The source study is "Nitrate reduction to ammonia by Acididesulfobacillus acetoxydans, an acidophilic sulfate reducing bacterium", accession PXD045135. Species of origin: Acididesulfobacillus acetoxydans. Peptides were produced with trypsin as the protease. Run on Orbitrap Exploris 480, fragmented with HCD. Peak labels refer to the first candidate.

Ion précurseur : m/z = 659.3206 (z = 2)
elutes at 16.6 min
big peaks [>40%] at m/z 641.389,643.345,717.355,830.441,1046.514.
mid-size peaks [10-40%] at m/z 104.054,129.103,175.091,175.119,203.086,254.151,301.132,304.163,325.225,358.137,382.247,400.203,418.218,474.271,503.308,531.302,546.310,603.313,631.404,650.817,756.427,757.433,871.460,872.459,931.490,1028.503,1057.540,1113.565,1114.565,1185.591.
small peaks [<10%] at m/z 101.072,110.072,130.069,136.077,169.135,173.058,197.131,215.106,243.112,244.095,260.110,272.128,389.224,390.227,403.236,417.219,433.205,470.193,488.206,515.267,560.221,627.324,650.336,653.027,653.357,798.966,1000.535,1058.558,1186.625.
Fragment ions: y1 at 175.119; y2 at 304.163; y3 at 403.236; y4 at 474.271; y5 at 603.313; y6 at 717.355; y7 at 830.441; y8 at 931.490; y9 at 1046.514; b2 at 173.058; b3 at 272.128; b5 at 488.206; y9-H2O at 1028.503; b5-H2O at 470.193; precursor-NH3(2+) at 650.817
What it could be: {"GDVDTINEAVER": "secure"}
Formula: C53H88N16O23; Theoretical neutral mass: 1316.6208 Da; Mass error: +4.4 ppm; Bond coverage: 10 of 11; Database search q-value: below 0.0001; Organism: Acididesulfobacillus acetoxydans; Precursor neutral mass: 1316.627 Da
Looks chimeric with: MAGGQDIPIEER/2 at m/z 658.32, with b2 at 203.086; b3 at 260.110; y3 at 433.205; b6 at 560.221; y5 at 643.345; y6 at 756.427; y7 at 871.460; y10 at 1113.565